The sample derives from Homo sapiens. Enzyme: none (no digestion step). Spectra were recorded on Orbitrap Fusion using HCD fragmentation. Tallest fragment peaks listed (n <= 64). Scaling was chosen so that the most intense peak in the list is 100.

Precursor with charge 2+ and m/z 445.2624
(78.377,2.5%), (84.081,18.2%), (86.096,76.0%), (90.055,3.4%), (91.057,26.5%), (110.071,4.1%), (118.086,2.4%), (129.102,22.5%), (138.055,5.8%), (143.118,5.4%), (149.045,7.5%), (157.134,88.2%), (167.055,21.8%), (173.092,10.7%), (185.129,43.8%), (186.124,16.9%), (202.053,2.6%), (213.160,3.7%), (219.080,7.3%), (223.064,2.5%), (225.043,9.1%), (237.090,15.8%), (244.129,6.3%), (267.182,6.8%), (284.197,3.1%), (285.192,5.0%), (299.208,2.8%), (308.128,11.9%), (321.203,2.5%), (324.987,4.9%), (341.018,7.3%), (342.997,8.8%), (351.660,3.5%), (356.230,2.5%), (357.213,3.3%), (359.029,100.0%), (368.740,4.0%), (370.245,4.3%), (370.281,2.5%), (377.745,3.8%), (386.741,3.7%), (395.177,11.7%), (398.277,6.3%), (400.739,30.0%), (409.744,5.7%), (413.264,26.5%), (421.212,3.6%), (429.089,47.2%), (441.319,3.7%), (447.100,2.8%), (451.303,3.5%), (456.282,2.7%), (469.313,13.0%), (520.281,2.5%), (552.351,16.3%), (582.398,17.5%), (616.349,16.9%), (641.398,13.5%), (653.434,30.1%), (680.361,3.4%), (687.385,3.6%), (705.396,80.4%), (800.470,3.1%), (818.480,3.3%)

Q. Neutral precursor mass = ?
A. Multiplying (m/z − 1.00728) by 2 gives a neutral mass of 888.510 Da.

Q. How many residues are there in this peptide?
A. 9 residues in total.

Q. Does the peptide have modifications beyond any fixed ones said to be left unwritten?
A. Yes, specifically oxidation on M8.

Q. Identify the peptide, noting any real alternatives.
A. {"ALGKVLAM(+15.99)A": "almost certain, 99%"}

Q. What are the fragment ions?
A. 84.081 = imm K-NH3, 86.096 = imm L/I, 90.055 = y1, 157.134 = a2, 173.092 = y2-CH4SO, 185.129 = b2, 186.124 = int GK, 213.160 = int VL, 219.080 = y2-H2O, 237.090 = y2, 244.129 = y3-CH4SO, 284.197 = int VLA, 285.192 = int GKV, 299.208 = int LGK, 308.128 = y3, 357.213 = y4-CH4SO, 370.245 = b4, 377.745 = y8-CH4SO 2+, 398.277 = int LGKV, 400.739 = b8 2+, 409.744 = y8 2+, 413.264 = p-CH4SO 2+, 421.212 = y4, 441.319 = a5, 451.303 = b5-H2O, 456.282 = y5-CH4SO, 469.313 = b5, 520.281 = y5, 582.398 = b6, 641.398 = y7-CH4SO, 653.434 = b7, 705.396 = y7, 800.470 = b8, 818.480 = y8